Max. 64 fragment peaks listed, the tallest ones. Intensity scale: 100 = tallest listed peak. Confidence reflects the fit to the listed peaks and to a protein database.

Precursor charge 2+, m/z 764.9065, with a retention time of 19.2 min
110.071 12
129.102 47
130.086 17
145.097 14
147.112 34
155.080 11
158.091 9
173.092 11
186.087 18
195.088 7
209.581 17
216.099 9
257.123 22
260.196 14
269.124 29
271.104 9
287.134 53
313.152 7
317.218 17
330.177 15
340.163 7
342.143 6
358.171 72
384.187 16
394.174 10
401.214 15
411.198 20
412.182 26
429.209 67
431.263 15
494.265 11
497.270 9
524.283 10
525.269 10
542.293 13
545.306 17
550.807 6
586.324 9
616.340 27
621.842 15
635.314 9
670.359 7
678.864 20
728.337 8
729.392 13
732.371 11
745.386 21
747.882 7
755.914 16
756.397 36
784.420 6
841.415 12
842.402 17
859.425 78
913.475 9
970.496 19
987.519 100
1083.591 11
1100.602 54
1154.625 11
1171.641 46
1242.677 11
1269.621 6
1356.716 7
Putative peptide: ATNAAIKNEANNGLK
Reliability: firm, 99%
Other contenders: none in contention
PTMs: none
Bonds covered: 14 of 14
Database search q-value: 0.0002
Order not shown by the fragments: none
Identified fragments: 129.102: y1-H2O, 130.086: y1-NH3, 145.097: a2, 147.112: y1, 155.080: b2-H2O, 158.091: int. NA-CO, 173.092: b2, 186.087: int. NA, 216.099: int. TN, 257.123: int. NAA, 260.196: y2, 269.124: b3-H2O, 287.134: b3, 317.218: y3, 330.177: a4, 340.163: b4-H2O, 358.171: b4, 401.214: a5, 411.198: b5-H2O, 412.182: b5-NH3, 429.209: b5, 431.263: y4, 494.265: y9²⁺, 524.283: b6-H2O, 525.269: b6-NH3, 542.293: b6, 545.306: y5, 550.807: y10²⁺, 586.324: y11²⁺, 616.340: y6, 621.842: y12²⁺, 635.314: b13²⁺, 678.864: y13²⁺, 729.392: y14²⁺, 745.386: y7, 756.397: p-NH3²⁺, 841.415: y8-H2O, 842.402: y8-NH3, 859.425: y8, 913.475: b9, 970.496: y9-NH3, 987.519: y9, 1100.602: y10, 1171.641: y11, 1242.677: y12, 1269.621: b13, 1356.716: y13

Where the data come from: enzyme=trypsin. Spectrometer: Q Exactive HF.